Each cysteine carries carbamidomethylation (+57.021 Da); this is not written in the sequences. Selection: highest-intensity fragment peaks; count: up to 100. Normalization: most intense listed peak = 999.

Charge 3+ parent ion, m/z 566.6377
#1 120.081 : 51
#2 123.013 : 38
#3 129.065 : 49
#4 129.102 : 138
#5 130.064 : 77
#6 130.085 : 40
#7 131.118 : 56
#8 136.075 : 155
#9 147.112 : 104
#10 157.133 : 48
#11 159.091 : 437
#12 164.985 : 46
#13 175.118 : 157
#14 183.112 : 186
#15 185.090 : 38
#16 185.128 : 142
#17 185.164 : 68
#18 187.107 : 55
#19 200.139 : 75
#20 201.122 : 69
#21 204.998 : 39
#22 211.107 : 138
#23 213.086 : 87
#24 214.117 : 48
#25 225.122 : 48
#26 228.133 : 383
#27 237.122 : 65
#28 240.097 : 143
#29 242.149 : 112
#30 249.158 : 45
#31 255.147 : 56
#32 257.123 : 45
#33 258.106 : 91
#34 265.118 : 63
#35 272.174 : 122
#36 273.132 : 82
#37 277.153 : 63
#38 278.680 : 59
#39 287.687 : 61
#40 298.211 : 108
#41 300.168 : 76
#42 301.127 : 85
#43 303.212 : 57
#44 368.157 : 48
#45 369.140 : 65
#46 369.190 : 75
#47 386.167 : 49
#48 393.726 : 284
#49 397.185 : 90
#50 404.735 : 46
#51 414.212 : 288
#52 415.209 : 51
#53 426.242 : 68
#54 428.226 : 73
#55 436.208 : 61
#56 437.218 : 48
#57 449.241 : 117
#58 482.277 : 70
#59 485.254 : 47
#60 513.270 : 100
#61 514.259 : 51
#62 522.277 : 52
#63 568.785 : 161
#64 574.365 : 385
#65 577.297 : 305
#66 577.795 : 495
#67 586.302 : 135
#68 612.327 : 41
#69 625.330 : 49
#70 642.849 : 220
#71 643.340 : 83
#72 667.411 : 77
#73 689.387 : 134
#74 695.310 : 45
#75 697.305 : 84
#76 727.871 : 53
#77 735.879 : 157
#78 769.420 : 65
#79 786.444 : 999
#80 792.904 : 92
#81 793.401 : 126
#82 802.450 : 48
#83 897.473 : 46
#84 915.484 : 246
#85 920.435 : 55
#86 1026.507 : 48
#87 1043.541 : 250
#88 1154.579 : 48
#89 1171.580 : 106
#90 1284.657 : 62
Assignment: LNWLQQEPDGTIKR
Confidence: 99%
Modifications: none | Elemental formula: C75H120N22O23 | Monoisotopic mass: 1696.8897 Da | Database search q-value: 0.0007 | Measured neutral mass: 1696.891 Da | Cleavage: one end was not made by the enzyme
Fragment ions:
175.118: y1+ +R
303.212: y2+ +K
574.365: y5+ +GTI
287.687: y5++
689.387: y6+ +D
786.444: y7+ +P
393.726: y7++
915.484: y8+ +E
1043.541: y9+ +Q
522.277: y9++
586.302: y10++ +Q
642.849: y11++ +L
735.879: y12++ +W
792.904: y13++ +N
228.133: b2+ +LN
414.212: b3+ +W
278.680: y5-H2O++
769.420: y7-NH3+
897.473: y8-H2O+
449.241: y8-H2O++
1026.507: y9-NH3+
513.270: y9-H2O++
1154.579: y10-NH3+
577.297: y10-H2O++
577.795: y10-NH3++
211.107: b2-NH3+
397.185: b3-NH3+
200.139: a2+
185.090: internal-PD-CO
213.086: internal-PD
240.097: internal-QE-H2O
242.149: internal-LQ
257.123: internal-QQ
258.106: internal-QE
272.174: internal-WL-CO
273.132: internal-NW-CO
300.168: internal-WL
301.127: internal-NW
368.157: internal-QQE-H2O
386.167: internal-QQE
428.226: internal-WLQ
159.091: imm(W)
793.401: y13++ isotope

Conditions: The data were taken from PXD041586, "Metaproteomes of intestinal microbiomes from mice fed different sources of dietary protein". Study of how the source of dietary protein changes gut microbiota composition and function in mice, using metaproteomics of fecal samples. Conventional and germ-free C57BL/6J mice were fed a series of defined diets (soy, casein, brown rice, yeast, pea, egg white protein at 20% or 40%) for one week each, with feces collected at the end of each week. The sample: strain: C57BL/6J; material: feces; treatment: 20% casein protein diet. Digestion was done with trypsin. Mass spectrometer: Q Exactive HF. Fragmentation method: HCD.